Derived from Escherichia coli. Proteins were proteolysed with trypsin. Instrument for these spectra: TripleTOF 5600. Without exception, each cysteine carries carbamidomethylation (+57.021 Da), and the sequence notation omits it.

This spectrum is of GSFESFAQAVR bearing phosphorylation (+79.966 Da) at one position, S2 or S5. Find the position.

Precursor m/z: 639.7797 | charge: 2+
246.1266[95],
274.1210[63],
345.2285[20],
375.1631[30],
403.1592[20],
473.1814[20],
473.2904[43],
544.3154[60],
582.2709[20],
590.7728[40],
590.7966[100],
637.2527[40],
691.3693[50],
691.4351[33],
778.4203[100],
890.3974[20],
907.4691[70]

The peptide is GS(ph)FESFAQAVR; the site is S2. The modification must be on S2, not on S5, to fit y7 at 778.4203 and y8 at 907.4691.

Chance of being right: 0.99
Assignments: 345.2285 (y3), 473.2904 (y4), 544.3154 (y5), 778.4203 (y7), 907.4691 (y8), 274.1210 (b3-H3PO4), 403.1592 (b4-H3PO4), 637.2527 (b6-H3PO4), 590.7966 (prec-H3PO4^2+)